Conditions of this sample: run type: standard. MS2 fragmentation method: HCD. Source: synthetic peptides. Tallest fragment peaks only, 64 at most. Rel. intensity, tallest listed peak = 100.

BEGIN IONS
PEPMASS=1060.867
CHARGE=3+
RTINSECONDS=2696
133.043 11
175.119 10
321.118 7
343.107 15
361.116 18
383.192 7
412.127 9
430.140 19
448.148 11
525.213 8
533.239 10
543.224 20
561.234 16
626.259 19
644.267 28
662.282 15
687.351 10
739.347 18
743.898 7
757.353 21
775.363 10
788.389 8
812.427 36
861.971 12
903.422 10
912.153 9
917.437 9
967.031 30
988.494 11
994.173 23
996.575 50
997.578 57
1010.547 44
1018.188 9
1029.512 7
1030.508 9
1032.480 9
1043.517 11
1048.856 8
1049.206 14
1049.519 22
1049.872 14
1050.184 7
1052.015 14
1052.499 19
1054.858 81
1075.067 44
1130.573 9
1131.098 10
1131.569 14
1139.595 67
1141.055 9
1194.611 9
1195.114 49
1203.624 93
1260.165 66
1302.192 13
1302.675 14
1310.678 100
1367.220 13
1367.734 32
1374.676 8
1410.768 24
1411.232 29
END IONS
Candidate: EAC(cam)SLTLQEESPIVHINKTLEEINQER (99%)
Mods: carbamidomethylation on C3 | Formula: C134H222N38O49S | Theoretical neutral mass: 3179.5769 Da | Matched intensity: 70%
Annotated peaks:
immonium C(cam) 133.043
y1+ 175.119
b3-H2O+ 343.107
b3+ 361.116
b4-H2O+ 430.140
b4+ 448.148
a5+ 533.239
b5-H2O+ 543.224
b5+ 561.234
b6-H2O+ 644.267
b6+ 662.282
y11++ 687.351
y12++ 743.898
b7-H2O+ 757.353
b7+ 775.363
y6+ 788.389
y13++ 812.427
y14++ 861.971
b8+ 903.422
y7+ 917.437
y16++ 967.031
y25+++ 994.173
y17++ 1010.547
y8+ 1030.508
b9+ 1032.480
parent-H2O+++ 1054.858
y18++ 1075.067
y19-H2O++ 1130.573
y9+ 1131.569
y19++ 1139.595
y20-H2O++ 1194.611
y20-NH3++ 1195.114
y20++ 1203.624
y21++ 1260.165
y22-NH3++ 1302.192
y22++ 1310.678
y23++ 1367.220
y24++ 1410.768